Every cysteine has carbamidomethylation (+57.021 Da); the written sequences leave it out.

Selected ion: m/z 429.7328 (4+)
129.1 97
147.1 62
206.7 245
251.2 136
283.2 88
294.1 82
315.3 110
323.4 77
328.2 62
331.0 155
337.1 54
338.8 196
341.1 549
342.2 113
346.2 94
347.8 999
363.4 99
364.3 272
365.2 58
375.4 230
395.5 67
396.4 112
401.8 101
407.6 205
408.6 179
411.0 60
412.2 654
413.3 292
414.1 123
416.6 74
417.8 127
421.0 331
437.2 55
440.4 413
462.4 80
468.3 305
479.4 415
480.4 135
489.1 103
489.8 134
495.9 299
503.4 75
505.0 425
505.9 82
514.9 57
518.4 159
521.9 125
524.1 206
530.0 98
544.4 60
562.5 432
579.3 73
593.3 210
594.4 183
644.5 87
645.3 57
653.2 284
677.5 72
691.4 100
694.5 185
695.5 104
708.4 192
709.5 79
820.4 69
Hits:
1. HLLDNDEGKPGKPPAK | secure
Modified residues: none | Formula: C75H122N22O24 | Theoretical neutral mass: 1714.9002 Da | Cleavages seen: 10 of 15 | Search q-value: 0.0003 | Precursor neutral mass: 1714.902 Da
Annotation:
147.1 y1
206.7 y4++
251.2 b2
315.3 y3
346.2 b3-H2O
347.8 y7++
364.3 b3
365.2 b3 M+1
412.2 y4 or y8++
440.4 y9++
468.3 b13+++
479.4 b4
480.4 b4 M+1
505.0 y10++
562.5 y11++
593.3 b5
653.2 b12++
694.5 y7
695.5 y7 M+1
708.4 b6
709.5 b6 M+1
820.4 b7-NH3

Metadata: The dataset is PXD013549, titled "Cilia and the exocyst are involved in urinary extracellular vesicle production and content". The analysed material came from Canis lupus familiaris. Conditions of this sample: strain: MDCK; material: extracellular vesicles from conditioned medium; medium: MEM with 5% exosome-depleted FBS; extract: ultracentrifugation pellet, tryptic digest. enzyme=trypsin. Which instrument? LTQ Orbitrap Elite. Fragments were measured at unit resolution, so match them within 0.5 m/z.